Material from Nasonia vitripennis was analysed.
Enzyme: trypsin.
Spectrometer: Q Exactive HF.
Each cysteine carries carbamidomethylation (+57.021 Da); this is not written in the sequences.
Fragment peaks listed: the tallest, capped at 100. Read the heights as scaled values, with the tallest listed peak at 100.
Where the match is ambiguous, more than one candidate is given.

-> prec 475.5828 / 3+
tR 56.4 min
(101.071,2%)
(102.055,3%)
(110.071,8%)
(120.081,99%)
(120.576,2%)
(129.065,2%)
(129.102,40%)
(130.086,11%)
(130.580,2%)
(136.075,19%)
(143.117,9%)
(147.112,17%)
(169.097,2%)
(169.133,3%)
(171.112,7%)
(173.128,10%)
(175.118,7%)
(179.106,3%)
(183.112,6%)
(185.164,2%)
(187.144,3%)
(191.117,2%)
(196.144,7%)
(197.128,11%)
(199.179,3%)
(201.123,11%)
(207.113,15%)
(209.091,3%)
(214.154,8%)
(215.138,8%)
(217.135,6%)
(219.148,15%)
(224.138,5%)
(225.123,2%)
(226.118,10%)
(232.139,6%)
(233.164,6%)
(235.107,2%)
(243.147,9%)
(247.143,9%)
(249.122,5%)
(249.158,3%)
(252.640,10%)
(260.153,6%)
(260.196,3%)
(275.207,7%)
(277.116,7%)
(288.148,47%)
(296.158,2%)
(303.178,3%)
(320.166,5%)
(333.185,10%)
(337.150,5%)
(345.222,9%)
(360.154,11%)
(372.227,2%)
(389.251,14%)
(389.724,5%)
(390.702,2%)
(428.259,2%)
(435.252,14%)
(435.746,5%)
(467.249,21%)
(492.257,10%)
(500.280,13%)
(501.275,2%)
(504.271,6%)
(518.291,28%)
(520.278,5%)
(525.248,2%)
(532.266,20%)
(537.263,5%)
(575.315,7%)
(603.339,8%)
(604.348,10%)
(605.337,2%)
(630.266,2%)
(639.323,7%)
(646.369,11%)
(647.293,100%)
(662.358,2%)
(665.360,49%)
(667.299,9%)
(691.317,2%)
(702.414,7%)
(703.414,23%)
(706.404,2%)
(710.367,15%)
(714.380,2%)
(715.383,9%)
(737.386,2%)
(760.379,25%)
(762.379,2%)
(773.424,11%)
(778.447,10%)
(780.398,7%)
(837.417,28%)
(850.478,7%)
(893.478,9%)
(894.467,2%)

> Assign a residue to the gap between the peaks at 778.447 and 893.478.
The match is aspartate (D): gap 115.031, residue mass 115.027.

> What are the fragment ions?
147.112 = y1; 275.207 = y2; 389.251 = y3; 518.291 = y4; 665.360 = y5; 333.185 = y5++; 778.447 = y6; 389.724 = y6++; 893.478 = y7; 288.148 = b2; 532.266 = b4; 647.293 = b5; 760.379 = b6; 129.102 = y1-H2O; 130.086 = y1-NH3; 372.227 = y3-NH3; 500.280 = y4-H2O; 630.266 = b5-NH3; 260.153 = a2; 504.271 = a4; 243.147 = int NK; 249.122 = int FE-CO; 277.116 = int FE; 360.154 = int PFD; 102.055 = imm(E); 120.081 = imm(F)

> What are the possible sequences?
RMPFDLFENKK
ID confidence: confident
Alternative assignments: n/a

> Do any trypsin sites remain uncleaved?
After R1 and K10; 2 in total.

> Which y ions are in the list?
y1, y2, y3, y4, y5, y6 and y7.

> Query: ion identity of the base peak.
It is b5 at m/z 647.293: the first 5 residues (RMPFD), charge 1+.

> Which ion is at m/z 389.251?
The peak at m/z 389.251 belongs to y3, i.e. the last 3 residues (NKK), charge 1+.